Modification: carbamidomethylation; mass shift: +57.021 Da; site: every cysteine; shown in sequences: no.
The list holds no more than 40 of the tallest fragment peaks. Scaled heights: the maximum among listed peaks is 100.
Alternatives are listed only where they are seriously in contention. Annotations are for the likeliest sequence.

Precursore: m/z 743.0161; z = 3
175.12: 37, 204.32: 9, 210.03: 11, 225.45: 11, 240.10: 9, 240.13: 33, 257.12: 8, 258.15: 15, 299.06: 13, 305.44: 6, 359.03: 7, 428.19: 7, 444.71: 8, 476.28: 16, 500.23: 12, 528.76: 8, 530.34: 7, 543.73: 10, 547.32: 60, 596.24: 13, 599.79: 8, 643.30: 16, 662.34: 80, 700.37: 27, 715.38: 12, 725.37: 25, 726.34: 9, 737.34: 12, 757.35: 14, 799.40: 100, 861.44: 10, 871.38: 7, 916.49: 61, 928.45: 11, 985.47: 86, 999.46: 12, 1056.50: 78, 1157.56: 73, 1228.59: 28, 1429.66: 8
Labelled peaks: 175.12 y1, 240.13 b2-H2O, 257.12 int. QQ, 258.15 b2, 428.19 int. NNQA, 476.28 y4, 500.23 b8++, 528.76 y10++, 547.32 y5, 643.30 b5, 662.34 y6, 737.34 p-NH3+++, 757.35 b6, 799.40 y7, 871.38 b7, 928.45 y8, 985.47 y9, 999.46 b8, 1056.50 y10, 1157.56 y11, 1228.59 y12
Sequence: KEEQQNNQATAGEHDASITR (99%)
Formula: C88H143N31O37 | Monoisotopic mass: 2226.0261 Da | Backbone bonds with an ion: 14 of 19 | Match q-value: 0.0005 | Species: Saccharomyces cerevisiae | Precursor neutral mass: 2226.026 Da | Order taken from the database: K1-E2, E3-Q5, S17-T19

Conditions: Organisms in this study: Chlamydomonas reinhardtii and Saccharomyces cerevisiae. Protein cleavage by trypsin. MS instrument: Q Exactive HF. Multiply charged fragments may be listed at their singly charged m/z, since the data were charge-deconvoluted.